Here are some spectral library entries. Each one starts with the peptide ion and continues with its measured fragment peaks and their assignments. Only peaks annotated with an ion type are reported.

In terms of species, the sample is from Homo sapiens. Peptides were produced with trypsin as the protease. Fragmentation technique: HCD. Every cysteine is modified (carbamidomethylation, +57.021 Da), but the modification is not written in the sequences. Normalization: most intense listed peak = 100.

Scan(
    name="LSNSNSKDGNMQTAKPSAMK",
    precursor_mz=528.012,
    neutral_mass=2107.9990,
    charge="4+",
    mz=[101.072,104.054,129.103,130.087,147.114,173.130,174.089,201.125,202.083,256.132,278.155,289.116,515.268,533.280,598.959,632.311,636.971,654.972,661.373,665.983,680.816,689.830,732.405,753.880,797.390,797.895,833.458,846.397,854.414,889.430,897.932,944.490,961.515],
    i=[8,33,69,25,36,46,7,27,51,12,18,6,8,66,7,8,30,17,16,100,5,17,25,6,14,19,50,5,13,6,16,13,16],
    assignment=["immonium Q","immonium M","y1-H2O","y1-NH3","y1","a2","internal-SN-CO","b2","internal-SN","internal-PSA","y2","internal-SNS","y5-H2O","y5","y17³⁺","y12²⁺","y18³⁺","b19³⁺","y6","y19³⁺","y13-H2O²⁺","y13²⁺","y7","y14²⁺","y15²⁺","y15²⁺+i","y8","b8","y16²⁺","y17-NH3²⁺","y17²⁺","y9-NH3","y9"]
)
Chance of being right: 99%

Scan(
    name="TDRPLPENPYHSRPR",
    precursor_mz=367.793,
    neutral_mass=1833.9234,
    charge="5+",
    mz=[110.072,136.076,175.119,292.164,304.833,326.685,341.149,364.391,364.589,373.185,408.219,418.213,418.547,456.745,482.275,513.767,555.328,569.285,569.778,578.293,583.322],
    i=[11,14,6,6,51,36,12,11,7,16,19,90,100,79,30,53,13,7,15,27,32],
    assignment=["immonium H","immonium Y","y1","b5²⁺","y7³⁺","y5²⁺","internal-PEN","precursor-NH3⁵⁺","precursor-NH3⁵⁺+i","b3","y6²⁺","y10³⁺","y10³⁺+i","y7²⁺","internal-DRPL","y8²⁺","a5","y9-H2O²⁺","y9-NH3²⁺","y9²⁺","b5"]
)
Chance of being right: 99%

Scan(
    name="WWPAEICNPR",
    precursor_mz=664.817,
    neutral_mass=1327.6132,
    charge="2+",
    mz=[102.056,133.044,141.103,159.093,169.098,175.120,272.174,298.142,314.173,345.173,373.168,386.216,478.738,546.249,659.335,788.373,859.416,939.449,956.468],
    i=[4,4,6,20,8,3,5,8,3,28,12,2,24,9,11,12,13,2,100],
    assignment=["immonium E","immonium C(cam)","internal-PA-CO","immonium W","internal-PA","y1","y2","internal-PAE","internal-AEI","a2","b2","y3","y8²⁺","y4","y5","y6","y7","y8-NH3","y8"]
)
Chance of being right: 99%

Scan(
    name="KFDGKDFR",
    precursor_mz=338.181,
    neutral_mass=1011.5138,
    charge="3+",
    mz=[120.082,158.093,175.121,186.125,235.109,263.104,274.646,301.151,305.163,311.671,322.190,332.505,360.178,374.175,416.178,433.714,437.217,442.719,622.334,737.365],
    i=[70,4,30,19,12,8,4,4,3,41,100,11,5,11,5,4,66,22,24,17],
    assignment=["immonium F","y1-NH3","y1","internal-GK","internal-FD-CO","internal-FD","y4-NH3²⁺","internal-DGK","y2-NH3","y5²⁺","y2","precursor-NH3³⁺","y6-H2O²⁺","b3-NH3","internal-DGKD","y7-H2O²⁺","y3","y7²⁺","y5","y6"]
)
Chance of being right: 99%

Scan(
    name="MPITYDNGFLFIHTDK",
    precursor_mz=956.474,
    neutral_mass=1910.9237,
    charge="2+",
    mz=[104.053,110.072,120.081,129.103,130.087,136.076,147.113,183.150,201.106,211.145,215.139,229.101,239.114,262.140,294.182,312.192,324.174,342.185,363.188,425.222,443.233,482.237,500.247,590.281,613.331,721.325,760.400,873.487,881.948,882.446,890.951,947.465,1020.555,1077.578,1191.620,1289.626,1306.644,1469.709,1552.754,1553.743,1570.758,1683.843],
    i=[47,37,58,23,13,45,25,51,38,30,12,57,13,12,29,44,15,100,40,22,36,23,86,13,34,13,33,23,9,13,37,16,10,22,30,12,48,45,10,12,62,18],
    assignment=["immonium M","immonium H","immonium F","y1-H2O","y1-NH3","immonium Y","y1","internal-PI-CO","a2","internal-PI","internal-IT","b2","internal-HT","y2","internal-PIT-H2O","internal-PIT","b3-H2O","b3","y3","b4-H2O","b4","y4-H2O","y4","internal-PITYD","y5","b6","y6","y7","y15-H2O²⁺","y15-H2O²⁺+i","y15²⁺","precursor-H2O²⁺","y8","y9","y10","y11-NH3","y11","y12","y13-H2O","y13-NH3","y13","y14"]
)
Chance of being right: 99%